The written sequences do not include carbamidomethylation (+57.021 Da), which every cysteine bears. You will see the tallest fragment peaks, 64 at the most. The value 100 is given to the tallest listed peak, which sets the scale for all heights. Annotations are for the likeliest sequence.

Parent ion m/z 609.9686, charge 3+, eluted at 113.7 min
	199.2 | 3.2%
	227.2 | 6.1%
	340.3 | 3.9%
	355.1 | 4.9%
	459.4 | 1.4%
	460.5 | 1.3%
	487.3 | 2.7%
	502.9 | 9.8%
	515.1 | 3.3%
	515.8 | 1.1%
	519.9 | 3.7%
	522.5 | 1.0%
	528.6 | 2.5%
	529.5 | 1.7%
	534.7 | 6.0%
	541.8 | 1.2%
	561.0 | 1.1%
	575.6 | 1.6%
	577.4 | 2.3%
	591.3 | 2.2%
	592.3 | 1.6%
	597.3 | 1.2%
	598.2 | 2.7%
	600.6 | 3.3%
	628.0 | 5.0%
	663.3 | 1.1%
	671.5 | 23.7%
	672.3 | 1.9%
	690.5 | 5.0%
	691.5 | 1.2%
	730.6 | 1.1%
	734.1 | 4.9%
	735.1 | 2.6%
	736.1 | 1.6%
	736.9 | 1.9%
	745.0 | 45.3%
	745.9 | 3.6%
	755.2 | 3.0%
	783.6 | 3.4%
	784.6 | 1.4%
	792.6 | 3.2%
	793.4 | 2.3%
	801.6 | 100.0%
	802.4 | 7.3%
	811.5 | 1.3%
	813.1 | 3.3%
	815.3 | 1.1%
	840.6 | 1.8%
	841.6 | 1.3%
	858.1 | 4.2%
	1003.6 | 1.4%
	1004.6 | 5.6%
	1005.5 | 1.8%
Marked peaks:
519.9  y10^2
577.4  y11^2
628.0  y12^2
671.5  y13^2
745.0  y14^2
801.6  y15^2
858.1  y16^2
227.2  b2
340.3  b3
487.3  b4
813.1  b15^2
199.2  a2
Interpretation: LLLFSTDSGFHYAGDGK, probability 99%
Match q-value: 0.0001; Stretches of unproven order: S8-D15, G16-K17

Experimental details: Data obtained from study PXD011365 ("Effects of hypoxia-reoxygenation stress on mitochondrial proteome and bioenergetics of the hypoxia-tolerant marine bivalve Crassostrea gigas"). The specimen is from Magallana gigas. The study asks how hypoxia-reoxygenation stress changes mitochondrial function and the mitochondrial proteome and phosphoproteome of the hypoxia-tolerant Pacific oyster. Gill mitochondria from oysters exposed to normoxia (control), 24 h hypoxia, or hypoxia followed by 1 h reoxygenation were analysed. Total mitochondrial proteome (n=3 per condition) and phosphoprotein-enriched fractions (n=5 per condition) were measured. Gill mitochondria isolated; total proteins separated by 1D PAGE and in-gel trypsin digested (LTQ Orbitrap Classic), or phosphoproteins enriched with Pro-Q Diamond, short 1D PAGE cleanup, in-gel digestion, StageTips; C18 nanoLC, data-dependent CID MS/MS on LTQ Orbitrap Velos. The protein sample was treated with trypsin for digestion. Ions fragmented via CID. MS2 resolution: low (0.5 m/z tolerance).